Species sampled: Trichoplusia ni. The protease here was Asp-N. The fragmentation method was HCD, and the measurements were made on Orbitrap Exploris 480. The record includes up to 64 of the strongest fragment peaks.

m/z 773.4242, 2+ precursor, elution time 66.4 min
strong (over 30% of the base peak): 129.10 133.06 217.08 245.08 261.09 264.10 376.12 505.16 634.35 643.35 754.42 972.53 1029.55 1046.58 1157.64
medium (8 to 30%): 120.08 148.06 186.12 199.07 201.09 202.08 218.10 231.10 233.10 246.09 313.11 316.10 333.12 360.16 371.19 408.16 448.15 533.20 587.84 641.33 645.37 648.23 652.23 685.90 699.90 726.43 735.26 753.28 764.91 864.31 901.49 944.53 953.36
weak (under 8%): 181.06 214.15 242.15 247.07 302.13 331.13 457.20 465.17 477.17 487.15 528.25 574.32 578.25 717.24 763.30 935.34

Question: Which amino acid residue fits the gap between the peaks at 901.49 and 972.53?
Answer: The residue mass of alanine (A) is 71.04, which matches the gap of 71.04.

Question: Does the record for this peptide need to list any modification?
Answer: Nope.

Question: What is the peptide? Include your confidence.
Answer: DQQRLIFAGKQLE - 99%

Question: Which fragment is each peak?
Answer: {"643.35": "b11++", "1157.64": "b10", "972.53": "b8", "634.35": "b11-H2O++", "1029.55": "b9", "754.42": "b6", "901.49": "b7", "699.90": "b12++", "148.06": "y1", "120.08": "F immonium", "371.19": "y3-H2O", "764.91": "precursor-NH3++", "944.53": "a8", "726.43": "a6", "641.33": "b5", "574.32": "y5", "528.25": "b4"}

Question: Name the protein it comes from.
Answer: Polyubiquitin-A (LOC113503581, A0A7E5WMQ8), residues 39 to 51; number of other genes with the same peptide: 5.

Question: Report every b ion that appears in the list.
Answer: b4, b5, b6, b7, b8, b9, b10, b11 and b12.

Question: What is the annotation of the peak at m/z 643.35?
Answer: Identity of m/z 643.35: b11++ - the first 11 residues (DQQRLIFAGKQ), charge 2+.